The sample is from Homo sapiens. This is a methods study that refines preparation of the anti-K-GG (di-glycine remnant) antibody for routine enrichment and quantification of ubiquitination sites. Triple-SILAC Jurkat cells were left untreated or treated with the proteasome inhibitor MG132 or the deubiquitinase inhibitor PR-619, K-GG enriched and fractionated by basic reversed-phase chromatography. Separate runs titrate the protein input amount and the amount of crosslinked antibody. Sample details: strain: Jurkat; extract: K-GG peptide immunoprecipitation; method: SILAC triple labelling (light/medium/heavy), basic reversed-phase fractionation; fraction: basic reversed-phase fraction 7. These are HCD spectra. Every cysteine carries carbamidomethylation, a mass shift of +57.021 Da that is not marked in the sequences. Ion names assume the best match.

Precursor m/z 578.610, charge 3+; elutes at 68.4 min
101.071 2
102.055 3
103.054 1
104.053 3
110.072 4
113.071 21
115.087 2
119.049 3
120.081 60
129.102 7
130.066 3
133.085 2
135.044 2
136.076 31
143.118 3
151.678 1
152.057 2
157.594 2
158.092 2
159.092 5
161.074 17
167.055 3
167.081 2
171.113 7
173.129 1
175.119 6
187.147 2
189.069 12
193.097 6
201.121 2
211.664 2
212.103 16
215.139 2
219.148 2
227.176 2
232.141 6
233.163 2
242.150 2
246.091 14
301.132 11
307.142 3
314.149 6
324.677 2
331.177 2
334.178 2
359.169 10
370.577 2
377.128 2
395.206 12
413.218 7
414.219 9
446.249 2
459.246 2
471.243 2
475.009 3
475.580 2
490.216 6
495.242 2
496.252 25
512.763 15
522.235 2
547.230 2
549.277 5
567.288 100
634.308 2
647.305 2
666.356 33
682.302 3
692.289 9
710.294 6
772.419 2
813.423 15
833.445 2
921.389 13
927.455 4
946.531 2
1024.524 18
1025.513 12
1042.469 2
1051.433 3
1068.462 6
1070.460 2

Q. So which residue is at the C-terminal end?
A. R, that is, arginine.

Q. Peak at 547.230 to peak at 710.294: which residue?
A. The spacing of 163.064 matches tyrosine (Y), whose residue mass is 163.063.

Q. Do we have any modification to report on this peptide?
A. None to report.

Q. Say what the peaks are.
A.
175.12	y1
232.14	y2
395.21	y3
496.25	y4
567.29	y5
666.36	y6
813.42	y7
927.46	y8
1024.52	y9
512.76	y9^2+
189.07	b2
246.09	b3
377.13	b4
490.22	b5
547.23	b6
710.29	b7
921.39	b9
1068.46	b10
158.09	y1-NH3
549.28	y5-H2O
324.68	y6-H2O^2+
692.29	b7-H2O
1051.43	b10-NH3
161.07	a2
682.30	a7
143.12	internal-LG-CO
171.11	internal-LG
212.10	internal-PN
334.18	internal-LGY
359.17	internal-PNF
522.24	internal-YPNF
104.05	immonium M
120.08	immonium F
136.08	immonium Y

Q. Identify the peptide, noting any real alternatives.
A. GMGMLGYPNFVATYGR
Estimated confidence: confident
Could also be: none

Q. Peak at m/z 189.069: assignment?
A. That peak, m/z 189.069, is b2: the first 2 residues (GM), charge 1+.

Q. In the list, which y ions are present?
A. y1, y2, y3, y4, y5, y6, y7, y8 and y9.

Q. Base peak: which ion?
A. m/z 567.288 is assigned as y5, that is, the last 5 residues (ATYGR), charge 1+.